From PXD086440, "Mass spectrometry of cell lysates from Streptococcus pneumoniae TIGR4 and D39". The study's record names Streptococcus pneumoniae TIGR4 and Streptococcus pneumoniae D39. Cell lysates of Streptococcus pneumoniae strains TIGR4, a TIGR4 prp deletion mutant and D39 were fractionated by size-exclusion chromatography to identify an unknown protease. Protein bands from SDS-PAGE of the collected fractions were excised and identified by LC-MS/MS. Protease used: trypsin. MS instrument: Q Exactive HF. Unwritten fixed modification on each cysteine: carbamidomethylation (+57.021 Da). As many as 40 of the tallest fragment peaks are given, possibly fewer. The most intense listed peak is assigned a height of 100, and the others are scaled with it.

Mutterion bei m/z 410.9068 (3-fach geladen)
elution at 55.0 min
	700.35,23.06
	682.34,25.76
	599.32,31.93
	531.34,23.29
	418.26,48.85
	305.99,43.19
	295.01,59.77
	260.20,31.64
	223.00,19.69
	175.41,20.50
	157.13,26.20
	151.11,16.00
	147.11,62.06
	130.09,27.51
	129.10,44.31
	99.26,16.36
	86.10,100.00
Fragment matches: y1 +K 147.11; y2 +L 260.20; y4 +AS 418.26; b5 599.32; b6 +T 700.35; y1-H2O 129.10; y1-NH3 130.09; a2 157.13; L/I immonium 86.10
Best match: ALREETLASLK (99%)
Monoisotopic mass: 1229.6980 Da; Precursor error: +0.5 ppm; Share of listed intensity explained: 64%; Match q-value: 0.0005; Order not shown by the fragments: A1-E5, A8-S9